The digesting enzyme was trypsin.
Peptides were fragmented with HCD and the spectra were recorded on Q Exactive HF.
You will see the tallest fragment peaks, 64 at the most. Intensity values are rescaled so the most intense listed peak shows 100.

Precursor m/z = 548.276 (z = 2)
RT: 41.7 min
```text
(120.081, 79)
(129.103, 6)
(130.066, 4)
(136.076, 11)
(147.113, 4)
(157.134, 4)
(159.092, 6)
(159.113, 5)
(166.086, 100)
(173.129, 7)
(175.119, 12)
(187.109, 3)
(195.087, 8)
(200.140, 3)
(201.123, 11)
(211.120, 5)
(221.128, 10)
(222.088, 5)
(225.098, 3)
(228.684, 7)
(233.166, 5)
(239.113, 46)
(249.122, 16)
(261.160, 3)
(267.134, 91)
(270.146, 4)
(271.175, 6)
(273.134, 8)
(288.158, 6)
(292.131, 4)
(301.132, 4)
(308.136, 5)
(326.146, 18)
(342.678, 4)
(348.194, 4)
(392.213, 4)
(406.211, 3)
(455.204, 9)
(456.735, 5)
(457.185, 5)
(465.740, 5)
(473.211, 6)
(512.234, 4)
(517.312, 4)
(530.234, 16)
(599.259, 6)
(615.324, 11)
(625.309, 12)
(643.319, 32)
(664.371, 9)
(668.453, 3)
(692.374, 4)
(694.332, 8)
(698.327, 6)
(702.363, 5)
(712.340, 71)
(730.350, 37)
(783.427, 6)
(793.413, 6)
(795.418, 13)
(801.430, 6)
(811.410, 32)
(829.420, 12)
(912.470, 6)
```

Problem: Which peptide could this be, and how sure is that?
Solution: THSFGLSVTF
Certainty: very high
Other possibilities: none

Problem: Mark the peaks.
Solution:
immonium F	120.08
internal SV-CO	159.11
y1	166.09
internal LS-CO	173.13
internal SV	187.11
internal LS	201.12
a2	211.12
internal HS	225.10
b2	239.11
y2-H2O	249.12
y2	267.13
internal SVT-H2O	270.15
internal SVT	288.16
internal SFG	292.13
b3-H2O	308.14
b3	326.15
y3-H2O	348.19
b8-H2O 2+	406.21
b4-H2O	455.20
b9-H2O 2+	456.74
b9 2+	465.74
b4	473.21
b5	530.23
a6	615.32
b6-H2O	625.31
b6	643.32
b7-H2O	712.34
b7	730.35
b8-H2O	811.41
b8	829.42

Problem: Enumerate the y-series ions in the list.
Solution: y1 and y2.

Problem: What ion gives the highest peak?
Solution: The signal at m/z 166.086 is annotated y1: the last residue (F), charge 1+.

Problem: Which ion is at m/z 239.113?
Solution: At m/z 239.113: b2, corresponding to the first 2 residues (TH), charge 1+.

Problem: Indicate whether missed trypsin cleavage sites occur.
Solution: No missed sites.